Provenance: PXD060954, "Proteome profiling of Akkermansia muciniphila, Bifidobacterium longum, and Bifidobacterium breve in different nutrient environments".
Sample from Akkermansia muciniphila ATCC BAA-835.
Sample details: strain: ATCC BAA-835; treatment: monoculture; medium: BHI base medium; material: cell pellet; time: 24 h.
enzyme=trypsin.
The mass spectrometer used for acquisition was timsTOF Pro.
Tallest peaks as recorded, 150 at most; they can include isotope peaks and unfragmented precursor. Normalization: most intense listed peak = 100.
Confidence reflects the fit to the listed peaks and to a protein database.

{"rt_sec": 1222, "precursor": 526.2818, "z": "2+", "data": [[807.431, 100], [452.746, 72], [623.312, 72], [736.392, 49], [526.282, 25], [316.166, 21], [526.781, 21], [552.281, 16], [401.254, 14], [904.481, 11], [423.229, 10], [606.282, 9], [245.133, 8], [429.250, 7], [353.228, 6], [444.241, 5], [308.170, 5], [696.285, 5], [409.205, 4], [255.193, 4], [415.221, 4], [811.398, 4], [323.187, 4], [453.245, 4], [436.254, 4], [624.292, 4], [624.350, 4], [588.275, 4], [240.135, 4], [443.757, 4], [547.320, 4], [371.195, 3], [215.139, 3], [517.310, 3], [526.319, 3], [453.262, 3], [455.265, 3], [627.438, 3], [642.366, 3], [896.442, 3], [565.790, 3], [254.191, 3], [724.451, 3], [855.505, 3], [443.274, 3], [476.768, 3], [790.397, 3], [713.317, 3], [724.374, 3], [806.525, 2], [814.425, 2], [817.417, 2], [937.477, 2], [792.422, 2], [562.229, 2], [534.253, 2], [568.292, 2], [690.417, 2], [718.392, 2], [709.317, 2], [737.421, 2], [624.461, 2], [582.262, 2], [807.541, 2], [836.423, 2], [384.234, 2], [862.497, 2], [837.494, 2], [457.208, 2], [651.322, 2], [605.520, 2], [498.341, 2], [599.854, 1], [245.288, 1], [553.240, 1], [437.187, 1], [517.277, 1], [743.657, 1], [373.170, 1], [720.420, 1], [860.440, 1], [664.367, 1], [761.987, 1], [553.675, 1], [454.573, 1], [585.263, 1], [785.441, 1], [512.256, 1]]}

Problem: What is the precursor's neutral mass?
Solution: 1050.549 Da [(m/z − 1.00728) × 2].

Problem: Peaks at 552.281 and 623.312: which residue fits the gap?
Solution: The match is alanine (A): gap 71.031, residue mass 71.037.

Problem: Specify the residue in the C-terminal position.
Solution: R, that is, arginine.

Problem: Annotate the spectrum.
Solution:
423.23  y3+
552.28  y4+
623.31  y5+
736.39  y6+
807.43  y7+
904.48  y8+
452.75  y8++
316.17  b3+
429.25  b4+
606.28  y5-NH3+
718.39  y6-H2O+
790.40  y7-NH3+
444.24  y8-NH3++
401.25  a4+
517.28  precursor-H2O++
526.28  precursor++
453.25  y8++ M+1
526.78  precursor++ M+1

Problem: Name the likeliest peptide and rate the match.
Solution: FPAIAETFR (confidence 99%)